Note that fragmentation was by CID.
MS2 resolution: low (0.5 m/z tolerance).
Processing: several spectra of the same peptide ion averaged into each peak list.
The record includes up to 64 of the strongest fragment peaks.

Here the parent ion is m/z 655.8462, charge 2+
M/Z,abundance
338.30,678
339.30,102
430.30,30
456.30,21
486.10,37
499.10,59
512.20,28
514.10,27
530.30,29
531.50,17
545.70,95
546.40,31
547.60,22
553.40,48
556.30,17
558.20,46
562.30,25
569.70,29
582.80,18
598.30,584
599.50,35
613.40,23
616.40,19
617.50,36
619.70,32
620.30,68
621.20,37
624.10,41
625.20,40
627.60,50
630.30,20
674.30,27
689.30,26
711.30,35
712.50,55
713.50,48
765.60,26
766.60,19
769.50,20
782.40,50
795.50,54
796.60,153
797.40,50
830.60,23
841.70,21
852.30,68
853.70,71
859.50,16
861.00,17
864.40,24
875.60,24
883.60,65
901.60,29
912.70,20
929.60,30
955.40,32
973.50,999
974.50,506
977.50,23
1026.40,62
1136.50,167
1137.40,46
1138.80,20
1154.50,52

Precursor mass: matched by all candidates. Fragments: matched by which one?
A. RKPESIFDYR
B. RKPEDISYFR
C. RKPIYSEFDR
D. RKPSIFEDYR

A, which is RKPESIFDYR.

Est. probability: 99%
What each peak is:
mz,ion
338.30,y2
598.30,b5
711.30,b6
782.40,y6-18
955.40,b8-18
973.50,b8
974.50,b8 M+1
1026.40,y8
1136.50,b9
1137.40,b9 M+1
1154.50,y9